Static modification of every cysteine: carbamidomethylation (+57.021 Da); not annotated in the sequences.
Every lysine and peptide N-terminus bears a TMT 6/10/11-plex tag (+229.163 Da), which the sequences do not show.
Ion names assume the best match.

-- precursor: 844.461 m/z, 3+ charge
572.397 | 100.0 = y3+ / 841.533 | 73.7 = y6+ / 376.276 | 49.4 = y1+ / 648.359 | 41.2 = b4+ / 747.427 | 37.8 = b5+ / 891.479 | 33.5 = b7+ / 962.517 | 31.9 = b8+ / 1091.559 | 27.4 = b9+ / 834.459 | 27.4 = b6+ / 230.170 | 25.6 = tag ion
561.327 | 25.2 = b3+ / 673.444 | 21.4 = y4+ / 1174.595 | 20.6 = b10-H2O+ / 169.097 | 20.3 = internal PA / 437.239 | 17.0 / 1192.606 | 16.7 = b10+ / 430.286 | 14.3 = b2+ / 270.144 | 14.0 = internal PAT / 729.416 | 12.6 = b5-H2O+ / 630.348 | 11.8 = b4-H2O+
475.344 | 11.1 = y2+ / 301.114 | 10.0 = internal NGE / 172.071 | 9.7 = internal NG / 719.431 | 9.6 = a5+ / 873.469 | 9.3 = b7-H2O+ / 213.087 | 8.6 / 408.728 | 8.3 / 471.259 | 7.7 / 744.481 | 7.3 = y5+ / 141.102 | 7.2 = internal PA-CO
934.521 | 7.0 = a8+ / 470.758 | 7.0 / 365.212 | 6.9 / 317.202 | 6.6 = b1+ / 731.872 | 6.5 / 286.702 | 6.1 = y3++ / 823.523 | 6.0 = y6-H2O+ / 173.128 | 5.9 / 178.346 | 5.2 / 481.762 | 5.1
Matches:
#1 SLMSVSGAETVNGEVPATPVK | 99%
Calculated monoisotopic mass: 2530.3718 Da | Share of listed intensity explained: 90% | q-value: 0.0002 | From protein: RELT-like protein 1 (RELL1, Q8IUW5) | Residues the ladder does not order: V11-V15

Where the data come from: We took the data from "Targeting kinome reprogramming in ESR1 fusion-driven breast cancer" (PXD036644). Species in the dataset: Homo sapiens and Mus musculus. Conditions of this sample: material: patient-derived xenograft tumor; clinical group: ER-positive breast cancer; fraction: 04. Proteins were proteolysed with trypsin. Instrument used: LTQ Orbitrap. Fragmentation used: HCD.